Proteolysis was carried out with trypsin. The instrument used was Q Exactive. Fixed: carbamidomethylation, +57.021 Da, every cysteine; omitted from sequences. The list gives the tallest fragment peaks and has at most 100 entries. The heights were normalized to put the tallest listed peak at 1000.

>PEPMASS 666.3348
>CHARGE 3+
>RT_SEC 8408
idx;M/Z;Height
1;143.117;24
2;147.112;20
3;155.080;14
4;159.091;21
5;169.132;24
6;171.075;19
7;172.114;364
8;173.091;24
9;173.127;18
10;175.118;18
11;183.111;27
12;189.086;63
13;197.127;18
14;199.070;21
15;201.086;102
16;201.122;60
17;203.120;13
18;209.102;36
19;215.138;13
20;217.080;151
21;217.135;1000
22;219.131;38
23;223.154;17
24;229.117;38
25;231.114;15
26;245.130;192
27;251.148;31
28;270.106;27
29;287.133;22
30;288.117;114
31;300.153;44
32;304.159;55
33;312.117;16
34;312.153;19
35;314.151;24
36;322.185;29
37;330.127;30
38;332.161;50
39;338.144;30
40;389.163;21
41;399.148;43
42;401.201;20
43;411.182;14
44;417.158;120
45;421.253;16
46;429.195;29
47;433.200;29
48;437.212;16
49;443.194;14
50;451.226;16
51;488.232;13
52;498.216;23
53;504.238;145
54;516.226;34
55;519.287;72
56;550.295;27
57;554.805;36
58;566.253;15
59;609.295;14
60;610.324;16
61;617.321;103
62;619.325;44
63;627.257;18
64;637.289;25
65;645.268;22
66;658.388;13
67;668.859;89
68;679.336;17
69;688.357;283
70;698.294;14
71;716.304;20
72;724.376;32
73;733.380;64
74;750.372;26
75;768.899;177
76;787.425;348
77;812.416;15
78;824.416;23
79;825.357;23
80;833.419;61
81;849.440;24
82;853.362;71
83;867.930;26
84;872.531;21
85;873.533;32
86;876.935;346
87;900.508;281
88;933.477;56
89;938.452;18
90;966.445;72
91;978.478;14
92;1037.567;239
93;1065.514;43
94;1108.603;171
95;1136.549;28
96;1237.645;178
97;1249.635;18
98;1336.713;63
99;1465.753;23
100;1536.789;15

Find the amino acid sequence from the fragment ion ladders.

Given a precursor m/z of 666.3348 and a charge of 3+, the neutral mass equals 1995.983 Da.

For the y series, read from the C-terminus and start from water plus a proton (19.018):
y2 304.159: +285.141 = a gap that fits E + R, or V + W (order open)
y3 433.200: +129.041 = E
y4 504.238: +71.038 = A
y5 617.321: +113.083 = L/I
y6 688.357: +71.036 = A
y7 787.425: +99.068 = V
y8 900.508: +113.083 = L/I
y9 1037.567: +137.059 = H
y10 1108.603: +71.036 = A
y11 1237.645: +129.042 = E
y12 1336.713: +99.068 = V
y13 1465.753: +129.040 = E
y14 1536.789: +71.036 = A
From the final y ion to the full peptide (MH+): 460.20 = an open gap

From a start of one proton (1.007), the b ions read from the N-terminal end:
b2 245.130: +244.123 = a gap that fits F + P, or L/I + M (order open)
b3 332.161: +87.031 = S

The complement of y 1536.789 lies 129.05 from b 332.161: E

Putting the steps together: {244.123}SEAEVEAHLVALAE{285.141}. This is not a full sequence. L is written for L/I.

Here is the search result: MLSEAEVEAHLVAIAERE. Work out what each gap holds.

Gap 244.123 -> ML (244.125)
Gap 285.141 -> RE (285.144)
Total: 1995.994 Da calculated, 1995.983 Da from the precursor.

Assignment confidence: 90%
Ion assignments: 304.159 y2+, 433.200 y3+, 504.238 y4+, 617.321 y5+, 688.357 y6+, 787.425 y7+, 900.508 y8+, 1037.567 y9+, 519.287 y9++, 1108.603 y10+, 554.805 y10++, 1237.645 y11+, 619.325 y11++, 1336.713 y12+, 668.859 y12++, 1465.753 y13+, 733.380 y13++, 1536.789 y14+, 768.899 y14++, 833.419 y15++, 876.935 y16++, 933.477 y17++, 245.130 b2+, 332.161 b3+, 287.133 y2-NH3+, 610.324 y11-H2O++, 724.376 y13-H2O++, 824.416 y15-H2O++, 867.930 y16-H2O++, 314.151 b3-H2O+, 443.194 b4-H2O+, 217.135 a2+, 173.091 int(EA-CO), 173.127 int(LS-CO), 183.111 int(LS-H2O), 189.086 int(SE-CO), 199.070 int(SE-H2O), 201.086 int(EA), 201.122 int(LS), 209.102 int(AH), 217.080 int(SE), 223.154 int(HL-CO), 229.117 int(EV), 251.148 int(HL), 270.106 int(SEA-H2O), 288.117 int(SEA), 300.153 int(AEV), 312.117 int(EAE-H2O), 322.185 int(AHL), 330.127 int(EAE), 338.144 int(EAH), 401.201 int(LSEA), 417.158 int(SEAE), 421.253 int(AHLV), 429.195 int(EAEV), 437.212 int(VEAH), 451.226 int(EAHL)